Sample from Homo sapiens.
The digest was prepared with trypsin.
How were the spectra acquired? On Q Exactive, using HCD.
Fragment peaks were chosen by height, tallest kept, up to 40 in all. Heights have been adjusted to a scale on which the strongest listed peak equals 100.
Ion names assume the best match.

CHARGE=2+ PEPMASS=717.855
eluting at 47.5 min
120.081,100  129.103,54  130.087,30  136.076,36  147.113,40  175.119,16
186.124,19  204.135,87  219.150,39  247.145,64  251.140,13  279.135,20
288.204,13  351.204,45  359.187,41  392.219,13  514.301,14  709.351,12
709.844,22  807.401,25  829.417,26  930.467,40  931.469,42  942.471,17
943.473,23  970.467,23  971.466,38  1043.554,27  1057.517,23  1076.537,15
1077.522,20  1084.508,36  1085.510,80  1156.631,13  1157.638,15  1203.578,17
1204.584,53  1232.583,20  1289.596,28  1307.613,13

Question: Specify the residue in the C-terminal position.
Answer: K = lysine.

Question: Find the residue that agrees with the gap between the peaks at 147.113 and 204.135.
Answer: Gap: 57.022 | Match: glycine (G) | Residue mass: 57.021

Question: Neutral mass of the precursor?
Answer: 1433.695 Da, the result of (m/z minus 1.00728) times 2.

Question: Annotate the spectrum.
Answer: y1 (147.11), y2 (204.14), y3 (351.20), b3 (359.19), b7 (807.40), b8 (970.47), b9 (1084.51), y1-H2O (129.10), y1-NH3 (130.09), y2-H2O (186.12), a8 (942.47), imm. F (120.08), imm. Y (136.08)

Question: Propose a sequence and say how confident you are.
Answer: AMRPFFGYNFGK
Reliability: 99%

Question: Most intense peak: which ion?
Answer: m/z 120.081 is assigned as imm. F, that is, the immonium ion of phenylalanine.

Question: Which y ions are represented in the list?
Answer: y1, y2 and y3.